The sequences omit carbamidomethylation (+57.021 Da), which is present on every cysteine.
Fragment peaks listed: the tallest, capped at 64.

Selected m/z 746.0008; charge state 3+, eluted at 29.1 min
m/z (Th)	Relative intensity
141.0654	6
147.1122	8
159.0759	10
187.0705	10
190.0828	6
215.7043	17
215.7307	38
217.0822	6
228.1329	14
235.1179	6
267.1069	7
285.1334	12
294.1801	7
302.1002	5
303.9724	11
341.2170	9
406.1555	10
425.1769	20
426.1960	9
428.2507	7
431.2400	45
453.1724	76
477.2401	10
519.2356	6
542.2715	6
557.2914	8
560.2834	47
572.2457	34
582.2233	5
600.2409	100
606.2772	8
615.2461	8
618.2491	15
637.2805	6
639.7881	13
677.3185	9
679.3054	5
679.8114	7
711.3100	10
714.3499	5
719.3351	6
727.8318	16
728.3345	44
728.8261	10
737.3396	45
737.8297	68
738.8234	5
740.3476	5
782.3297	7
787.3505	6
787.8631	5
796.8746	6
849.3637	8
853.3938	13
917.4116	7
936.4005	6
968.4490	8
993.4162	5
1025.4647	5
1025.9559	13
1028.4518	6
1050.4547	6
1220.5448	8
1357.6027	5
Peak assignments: y5 (477.24); y6 +E (606.28); y7 +A (677.32); y9 +GD (849.36); y10 +S (936.40); y11 +G (993.42); y12 +G (1050.45); y14 +GL (1220.54); y15 +H (1357.60); y15++ (679.31); y16++ +P (727.83); y19++ +EIH (917.41); y21++ +DT (1025.46); b2 +GE (187.07); b3 +D (302.10); b7 (782.33); y17-H2O++ (787.35); a2 (159.08); y15++ isotope (679.81)
Assignment: GEDTEIHPHGLGGSGDAEASSGR
Probability correct: 99%
Alternative assignments: nothing close
Precursor mass error: +0.8 ppm | Backbone bonds with an ion: 13 of 22 | Protein: Interleukin-15 receptor subunit alpha (IL15RA, A0AAA9T5E2) | Residues: 309-331 | Precursor neutral mass: 2234.981 Da

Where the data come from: Species sampled: Bos taurus. Conditions of this sample: material: testes parenchyma. enzyme=trypsin. Fragmentation: HCD; instrument: Q Exactive.